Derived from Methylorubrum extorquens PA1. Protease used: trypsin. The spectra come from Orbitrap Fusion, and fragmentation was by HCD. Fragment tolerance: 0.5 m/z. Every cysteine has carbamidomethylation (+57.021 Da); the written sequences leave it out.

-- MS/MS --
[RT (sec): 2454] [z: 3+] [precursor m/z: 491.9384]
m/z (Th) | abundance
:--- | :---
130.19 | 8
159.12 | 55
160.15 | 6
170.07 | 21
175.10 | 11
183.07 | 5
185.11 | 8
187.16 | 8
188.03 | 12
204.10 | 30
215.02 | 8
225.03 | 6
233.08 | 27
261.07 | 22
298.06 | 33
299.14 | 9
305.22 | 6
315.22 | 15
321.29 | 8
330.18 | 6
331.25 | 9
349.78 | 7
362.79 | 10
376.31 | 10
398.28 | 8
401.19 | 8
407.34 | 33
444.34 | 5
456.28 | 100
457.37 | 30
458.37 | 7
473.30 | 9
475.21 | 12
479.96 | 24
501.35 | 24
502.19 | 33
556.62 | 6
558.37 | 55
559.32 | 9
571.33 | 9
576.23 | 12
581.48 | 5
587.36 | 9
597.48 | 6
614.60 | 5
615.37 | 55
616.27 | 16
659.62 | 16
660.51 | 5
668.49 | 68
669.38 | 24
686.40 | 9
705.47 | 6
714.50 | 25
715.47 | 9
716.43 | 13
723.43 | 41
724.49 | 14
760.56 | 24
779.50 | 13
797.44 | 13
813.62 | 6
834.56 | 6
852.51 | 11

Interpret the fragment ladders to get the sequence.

Precursor neutral mass is 1472.793 Da (m/z 491.9384, charge state 3+).

y series (read from the C-terminus; start 19.018, water plus a proton):
y1 175.10: +156.08 = R
y ion 331.25: +156.15 = a gap that may be R, or G + V (this step gives no order)
y ion 444.34: +113.09 = L/I
y ion 501.35: +57.01 = G
y ion 558.37: +57.02 = G
y ion 760.56: +202.19 = a gap that may be A + M, or D + S, or T + T (this step gives no order)
Remaining mass between the last y ion and MH+: 713.24 = a gap, not read here

b series, N-terminal end first, starting from the mass of a proton (1.007):
b ion 401.19: +400.18 = a gap, not read here
b ion 502.19: +101.00 = T
b ion 615.37: +113.18 = L/I
b ion 714.50: +99.13 = V

Sequence with mass gaps: (400.18 Da)TLV(202.19 Da)GGL(156.15 Da)R. L is written for L/I.

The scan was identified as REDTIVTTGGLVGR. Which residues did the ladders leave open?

The gap of 400.18 is RED, calculated 400.171.
The gap of 202.19 is TT, calculated 202.095.
The gap of 156.15 is VG, calculated 156.090.
Calculated mass 1472.795 Da; observed 1472.793 Da.

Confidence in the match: 99%
Peak annotations: 175.10 is y1, 330.18 is y7++, 331.25 is y3, 401.19 is b3, 444.34 is y4, 501.35 is y5, 502.19 is b4, 558.37 is y6, 559.32 is y6 isotope, 587.36 is a5, 597.48 is b5-H2O, 615.37 is b5, 616.27 is b5 isotope, 659.62 is y13++ or y7, 686.40 is a6, 714.50 is b6, 715.47 is b6 isotope, 760.56 is y8, 797.44 is b7-H2O